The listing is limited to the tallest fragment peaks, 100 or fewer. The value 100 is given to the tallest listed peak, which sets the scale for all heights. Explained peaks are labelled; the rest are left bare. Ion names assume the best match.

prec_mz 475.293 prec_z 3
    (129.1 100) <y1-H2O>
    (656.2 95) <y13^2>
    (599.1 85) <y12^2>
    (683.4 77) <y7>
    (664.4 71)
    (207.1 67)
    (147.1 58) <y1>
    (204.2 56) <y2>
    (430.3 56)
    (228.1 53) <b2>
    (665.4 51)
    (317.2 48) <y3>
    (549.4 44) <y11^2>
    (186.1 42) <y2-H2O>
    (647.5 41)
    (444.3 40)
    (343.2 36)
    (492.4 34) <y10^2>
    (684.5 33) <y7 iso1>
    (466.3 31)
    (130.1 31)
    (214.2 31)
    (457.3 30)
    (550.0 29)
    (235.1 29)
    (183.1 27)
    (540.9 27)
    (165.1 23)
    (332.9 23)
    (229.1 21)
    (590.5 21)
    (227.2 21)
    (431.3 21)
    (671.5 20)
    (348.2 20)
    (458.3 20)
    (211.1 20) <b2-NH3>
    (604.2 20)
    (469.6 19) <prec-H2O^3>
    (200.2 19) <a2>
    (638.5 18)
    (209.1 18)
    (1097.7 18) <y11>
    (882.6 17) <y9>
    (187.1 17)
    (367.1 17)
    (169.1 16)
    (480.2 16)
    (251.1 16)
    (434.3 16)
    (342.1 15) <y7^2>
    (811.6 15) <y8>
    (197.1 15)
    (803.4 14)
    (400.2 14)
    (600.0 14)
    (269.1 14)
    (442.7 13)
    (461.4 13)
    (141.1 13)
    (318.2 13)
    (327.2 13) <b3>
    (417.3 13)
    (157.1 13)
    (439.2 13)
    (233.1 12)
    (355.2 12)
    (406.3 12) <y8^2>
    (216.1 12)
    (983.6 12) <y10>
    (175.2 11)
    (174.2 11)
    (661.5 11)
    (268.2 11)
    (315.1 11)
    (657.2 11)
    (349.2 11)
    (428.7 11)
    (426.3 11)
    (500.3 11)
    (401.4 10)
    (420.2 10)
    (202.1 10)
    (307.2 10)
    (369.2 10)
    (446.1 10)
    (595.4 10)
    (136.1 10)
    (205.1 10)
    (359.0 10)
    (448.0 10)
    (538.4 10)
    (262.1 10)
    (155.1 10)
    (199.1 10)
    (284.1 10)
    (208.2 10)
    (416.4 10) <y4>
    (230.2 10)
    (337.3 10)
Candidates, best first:
1) INVNTAKPGLVIGK | 0.99
Theoretical neutral mass: 1422.8558 Da | Share of listed intensity explained: 38% | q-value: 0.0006 | Protein: Small ribosomal subunit protein uS3 (rpsC, B8I7Y5) | Position in protein: 66-79 | Taxon: Ruminiclostridium cellulolyticum | Residues the ladder does not order: P8-L10

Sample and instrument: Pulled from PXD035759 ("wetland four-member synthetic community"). Sample details: organism: Ruminiclostridium cellulolyticum + Desulfovibrio vulgaris + Methanospirillum hungatei + Methanosaeta concilii; strain: H10 + Hildenborough + JF-1 + GP6; material: cells (quad-culture cell pellet); medium: modified VM medium with 10 g/L cellulose. The enzyme used for digestion was trypsin. The fragmentation method was HCD, and the measurements were made on LTQ Orbitrap Elite. Expect fragment mass errors of up to 0.5 m/z.